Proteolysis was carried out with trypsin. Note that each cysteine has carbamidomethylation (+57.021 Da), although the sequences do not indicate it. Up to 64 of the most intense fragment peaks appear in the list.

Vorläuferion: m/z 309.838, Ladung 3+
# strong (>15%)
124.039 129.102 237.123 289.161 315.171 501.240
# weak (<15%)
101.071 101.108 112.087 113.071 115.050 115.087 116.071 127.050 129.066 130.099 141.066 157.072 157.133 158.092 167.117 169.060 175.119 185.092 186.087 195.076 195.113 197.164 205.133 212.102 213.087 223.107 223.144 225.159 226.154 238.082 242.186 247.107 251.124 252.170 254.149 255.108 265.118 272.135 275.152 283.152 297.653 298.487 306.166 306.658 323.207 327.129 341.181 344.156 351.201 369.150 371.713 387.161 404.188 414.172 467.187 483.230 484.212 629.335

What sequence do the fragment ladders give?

Since the precursor at m/z 309.838 has charge 3+, its neutral mass is 926.492 Da.

y fragments, read from the C-terminus, starting with one water and one proton (19.018):
y1 175.119: +156.101 = R
y2 289.161: +114.042 = N
y3 404.188: +115.027 = D
y4 501.240: +97.052 = P
y5 629.335: +128.095 = K
The gap from the last y ion to the whole peptide (MH+) is 298.16, which corresponds to an open gap

These singly charged ions give only part of the sequence: <gap 298.16>KPDNR.

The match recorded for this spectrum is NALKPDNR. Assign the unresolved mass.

NAL weighs 298.164, for the gap of 298.16.
The whole peptide comes to 926.493 Da, against 926.492 measured.

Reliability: 99%
Peak assignments: 501.240 is y4, 289.161 is y2, 315.171 is y5(2+), 251.124 is y4(2+), 158.092 is a2, 175.119 is y1, 272.135 is y2-17, 404.188 is y3, 306.658 is y5-17(2+), 484.212 is y4-17, 112.087 is immonium R-17, 483.230 is y4-18, 213.087 is int(PD), 205.133 is b4-18(2+), 242.186 is int(LK), 169.060 is b2-17, 387.161 is y3-17, 629.335 is y5, 341.181 is int(KPD), 327.129 is int(PDN), 186.087 is b2, 306.166 is y5-18(2+), 101.108 is immonium K, 254.149 is b5-17(2+), 226.154 is int(KP), 371.713 is y6(2+), 185.092 is int(PD-28)